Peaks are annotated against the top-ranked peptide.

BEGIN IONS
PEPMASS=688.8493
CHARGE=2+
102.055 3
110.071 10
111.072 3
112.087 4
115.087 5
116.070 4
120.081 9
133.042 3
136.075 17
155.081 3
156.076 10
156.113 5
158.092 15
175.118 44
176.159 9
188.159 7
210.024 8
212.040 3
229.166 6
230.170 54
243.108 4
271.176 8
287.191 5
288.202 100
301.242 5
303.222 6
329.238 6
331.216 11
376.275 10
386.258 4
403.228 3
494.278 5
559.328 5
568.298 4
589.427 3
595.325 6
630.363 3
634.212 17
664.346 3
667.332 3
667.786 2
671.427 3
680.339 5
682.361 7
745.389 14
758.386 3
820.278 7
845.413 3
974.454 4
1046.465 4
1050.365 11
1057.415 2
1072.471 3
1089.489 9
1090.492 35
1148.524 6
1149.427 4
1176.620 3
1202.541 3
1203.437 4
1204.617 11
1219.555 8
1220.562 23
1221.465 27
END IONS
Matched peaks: 175.118 y1; 288.202 y2; 403.228 y3; 1046.465 y8; 331.216 b1; 494.278 b2; 595.325 b3; 682.361 b4; 845.413 b5; 974.454 b6; 1089.489 b7; 158.092 y1-NH3; 271.176 y2-NH3; 664.346 b4-H2O; 303.222 a1; 680.339 p-NH3^2+; 102.055 immonium E; 112.087 immonium R-NH3; 136.075 immonium Y; 230.170 tag ion
Sequence: (tmt)-TYTSYEDLR
Confidence in the match: high
Precursor error: +1.3 ppm
Intensity explained: 49%
Backbone bonds with an ion: 8 of 8
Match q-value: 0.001
Order not fixed by the main ion series: none

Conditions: Sample species: Nematostella vectensis. Sample details: material: decellularized mesoglea (extracellular matrix). Cleaved with trypsin. Tandem mass spectra were obtained on Q Exactive.